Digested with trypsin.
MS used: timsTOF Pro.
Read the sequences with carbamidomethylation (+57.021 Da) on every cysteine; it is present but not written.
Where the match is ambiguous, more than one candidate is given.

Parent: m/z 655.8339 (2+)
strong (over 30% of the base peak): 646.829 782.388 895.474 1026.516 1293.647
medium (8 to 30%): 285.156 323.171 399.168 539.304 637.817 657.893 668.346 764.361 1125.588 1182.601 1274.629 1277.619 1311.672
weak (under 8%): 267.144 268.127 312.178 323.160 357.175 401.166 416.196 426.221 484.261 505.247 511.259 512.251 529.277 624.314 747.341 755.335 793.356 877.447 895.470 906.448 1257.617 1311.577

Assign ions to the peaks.
y2 at 312.178; y3 at 426.221; y4 at 539.304; y5 at 668.346; y6 at 782.388; y7 at 895.474; y8 at 1026.516; y9 at 1125.588; y10 at 1182.601; b3 at 285.156; b4 at 416.196; b5 at 529.277; y8-NH3 2+ at 505.247; b3-H2O at 267.144; b3-NH3 at 268.127; b4-NH3 at 399.168; b5-NH3 at 512.251; b7-NH3 at 755.335; precursor-H2O 2+ at 646.829; internal INE at 357.175

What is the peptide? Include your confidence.
QGVMINELNHR
Conf.: 99%

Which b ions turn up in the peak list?
b3, b4 and b5.

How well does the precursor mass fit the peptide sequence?
-2.2 ppm, based on a calculated m/z of 655.8353.